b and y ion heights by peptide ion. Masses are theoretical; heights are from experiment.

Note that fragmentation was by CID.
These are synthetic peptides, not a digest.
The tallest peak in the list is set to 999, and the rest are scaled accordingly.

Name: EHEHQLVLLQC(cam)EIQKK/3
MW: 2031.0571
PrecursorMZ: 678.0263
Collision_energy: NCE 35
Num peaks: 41
267.109 48 b2
275.208 65 y2
323.200 21 y5^2
331.138 13 b5^2
396.151 84 b3
403.215 149 y6^2
403.266 149 y3
437.214 94 b7^2
467.245 50 y7^2
493.756 72 b8^2
516.350 162 y4
523.787 214 y8^2
533.210 41 b4
550.298 170 b9^2
580.329 164 y9^2
614.328 248 b10^2
629.863 140 y10^2
645.393 248 y5
661.269 306 b5
686.405 153 y11^2
694.343 19 b11^2
750.434 338 y12^2
758.864 46 b12^2
774.353 90 b6
805.424 235 y6
815.406 84 b13^2
818.964 759 y13^2
873.421 75 b7
879.436 156 b14^2
883.485 999 y14^2
933.482 197 y7
943.483 194 b15^2
986.505 139 b8
1046.566 125 y8
1099.589 29 b9
1159.650 67 y9
1227.648 41 b10
1258.719 15 y10
1371.803 1 y11
1499.861 1 y12
1629.805 3 b13

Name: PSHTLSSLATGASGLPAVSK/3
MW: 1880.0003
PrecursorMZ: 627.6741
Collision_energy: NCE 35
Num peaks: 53
185.092 4 b2
212.103 3 b4^2
234.145 99 y2
251.155 2 y5^2
307.697 2 y6^2
312.161 7 b6^2
322.151 10 b3
333.213 25 y3
336.208 1 y7^2
379.724 29 y8^2
404.250 16 y4
412.219 40 b8^2
415.243 23 y9^2
423.199 15 b4
443.753 12 y10^2
447.738 131 b9^2
494.277 151 y11^2
498.261 252 b10^2
501.303 527 y5
526.772 233 b11^2
529.796 50 y12^2
536.283 51 b5
562.291 257 b12^2
586.338 22 y13^2
605.807 631 b13^2
614.387 208 y6
634.318 31 b14^2
671.409 999 y7
673.370 136 y15^2
690.859 415 b15^2
710.347 27 b7
729.912 4 y16^2
739.386 17 b16^2
758.441 733 y8
774.904 34 b17^2
780.436 13 y17^2
823.431 77 b8
824.439 600 b18^2
829.478 213 y9
848.965 8 y18^2
867.955 25 b19^2
886.499 270 y10
892.481 12 y19^2
894.468 138 b9
987.547 88 y11
995.516 43 b10
1052.537 18 b11
1058.584 14 y12
1123.574 14 b12
1171.668 1 y13
1210.606 1 b13
1267.628 2 b14
1380.712 4 b15

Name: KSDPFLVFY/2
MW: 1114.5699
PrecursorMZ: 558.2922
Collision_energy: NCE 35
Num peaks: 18
182.081 98 y1
216.134 2 b2
288.145 1 b5^2
329.150 800 y2
331.161 20 b3
344.687 1 b6^2
394.221 29 b7^2
428.214 88 b4
428.218 88 y3
467.755 126 b8^2
541.302 23 y4
575.282 23 b5
688.366 139 b6
688.370 139 y5
785.423 24 y6
787.435 999 b7
900.450 7 y7
934.503 302 b8

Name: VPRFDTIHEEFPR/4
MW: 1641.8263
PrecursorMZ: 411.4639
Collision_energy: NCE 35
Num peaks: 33
136.589 1 y2^2
175.119 2 y1
197.128 1 b2
250.653 1 b4^2
272.133 8 y6^3
272.172 8 y2
274.645 1 y4^2
308.166 3 b5^2
309.828 1 y7^3
322.843 5 b8^3
339.166 2 y5^2
343.510 4 y8^3
358.690 2 b6^2
365.858 7 b9^3
381.852 1 y9^3
415.232 1 b7^2
419.240 5 y3
457.895 1 b11^3
464.238 8 y7^2
482.909 19 y11^3
483.761 20 b8^2
490.245 1 b12^3
515.260 999 y12^3
548.283 5 y4
572.275 3 y9^2
612.804 5 b10^2
615.325 1 b5
645.809 1 y10^2
677.325 5 y5
686.338 1 b11^2
716.373 1 b6
814.384 1 y6
829.457 3 b7

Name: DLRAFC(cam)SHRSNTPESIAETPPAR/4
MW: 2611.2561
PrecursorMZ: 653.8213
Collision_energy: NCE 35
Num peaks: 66
193.113 1 b3^2
220.634 30 y4^2
229.118 57 b2
246.156 13 y2
271.158 37 y5^2
302.166 7 b5^2
329.820 15 b8^3
343.209 67 y3
371.198 35 y7^2
381.854 12 b9^3
382.181 12 b6^2
385.219 14 b3
410.865 19 b10^3
440.262 502 y4
448.879 17 b11^3
456.257 19 b4
471.256 24 y9^2
482.562 25 b12^3
494.227 16 b8^2
514.913 55 b13^3
541.309 299 y5
542.613 119 y15^3
557.927 103 b14^3
572.277 134 b9^2
584.304 70 y11^2
586.937 217 b15^3
588.299 92 y16^3
603.325 74 b5
615.793 699 b10^2
624.632 393 b16^3
648.311 76 b17^3
670.352 341 y6
670.653 341 y18^3
691.325 715 b18^3
723.339 255 b12^2
725.008 999 b19^3
735.365 76 y14^2
741.389 260 y7
743.355 82 y20^3
757.359 97 b20^3
763.356 41 b6
789.710 203 b21^3
813.389 64 b22^3
813.416 64 y15^2
833.084 29 y22^3
836.386 165 b14^2
850.388 32 b7
854.473 32 y8
879.902 223 b15^2
881.945 34 y16^2
925.461 16 y17^2
936.445 428 b16^2
941.505 12 y9
971.963 55 b17^2
987.447 11 b8
1005.477 7 y18^2
1036.484 62 b18^2
1070.548 7 y10
1079.011 17 y19^2
1087.008 24 b19^2
1114.529 3 y20^2
1135.535 2 b20^2
1143.548 6 b9
1167.600 1 y11
1192.580 6 y21^2
1219.579 2 b22^2

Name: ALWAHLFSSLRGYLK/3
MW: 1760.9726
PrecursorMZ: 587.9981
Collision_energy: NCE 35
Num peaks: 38
185.128 40 b2
212.134 9 y3^2
240.644 5 y4^2
260.197 49 y2
290.156 5 b5^2
371.208 73 b3
375.237 110 y6^2
420.232 16 b7^2
423.260 62 y3
442.245 83 b4
462.269 60 y8^2
463.748 24 b8^2
480.282 71 y4
507.264 43 b9^2
535.803 85 y9^2
579.304 296 b5
592.345 18 y10^2
636.383 19 y5
641.856 16 b11^2
660.875 287 y11^2
670.367 29 b12^2
692.388 72 b6
696.393 626 y12^2
749.467 55 y6
751.899 111 b13^2
789.433 999 y13^2
808.441 185 b14^2
836.499 17 y7
839.456 31 b7
923.531 32 y8
926.488 10 b8
1013.520 2 b9
1070.599 25 y9
1126.604 2 b10
1183.683 9 y10
1320.742 1 y11
1391.779 1 y12
1502.790 1 b13

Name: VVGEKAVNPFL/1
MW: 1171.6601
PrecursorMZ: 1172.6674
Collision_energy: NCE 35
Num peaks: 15
376.223 5 y3
385.208 4 b4
490.266 11 y4
513.303 78 b5
584.340 218 b6
589.334 6 y5
660.372 9 y6
683.409 628 b7
788.466 144 y7
797.452 999 b8
894.504 100 b9
917.509 43 y8
974.531 326 y9
1041.573 352 b10
1073.599 11 y10

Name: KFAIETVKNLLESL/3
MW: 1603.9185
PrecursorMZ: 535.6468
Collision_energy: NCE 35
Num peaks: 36
174.108 2 b3^2
219.134 125 y2
276.171 2 b2
295.171 2 b5^2
345.695 3 b6^2
347.208 2 b3
348.177 37 y3
395.229 6 b7^2
408.745 2 y7^2
458.279 5 y8^2
459.276 12 b8^2
460.292 14 b4
461.261 39 y4
508.803 21 y9^2
516.298 10 b9^2
572.840 69 b10^2
573.324 73 y10^2
589.334 12 b5
629.382 323 b11^2
629.866 323 y11^2
665.385 3 y12^2
688.388 8 y6
690.382 11 b6
693.903 999 b12^2
737.419 628 b13^2
738.919 45 y13^2
789.451 42 b7
816.483 11 y7
915.551 1 y8
917.545 2 b8
1016.599 2 y9
1031.588 1 b9
1144.672 1 b10
1145.641 1 y10
1257.757 1 b11
1258.725 1 y11

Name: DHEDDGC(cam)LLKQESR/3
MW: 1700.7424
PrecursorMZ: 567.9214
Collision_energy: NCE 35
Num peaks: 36
175.119 16 y1
196.100 2 y3^2
249.085 6 b4^2
253.093 255 b2
260.130 7 y4^2
262.151 295 y2
324.177 31 y5^2
335.109 6 b6^2
380.719 39 y6^2
382.136 72 b3
391.194 46 y3
415.125 15 b7^2
437.261 33 y7^2
471.667 10 b8^2
497.163 65 b4
519.252 219 y4
528.209 14 b9^2
545.787 488 y9^2
592.256 7 b10^2
603.301 143 y10^2
612.190 110 b5
647.347 193 y5
656.285 24 b11^2
660.814 323 y11^2
669.211 20 b6
720.807 269 b12^2
725.336 999 y12^2
760.431 96 y6
764.323 36 b13^2
829.242 69 b7
873.515 19 y7
942.326 85 b8
1033.546 1 y8
1055.410 65 b9
1090.567 3 y9
1183.505 8 b10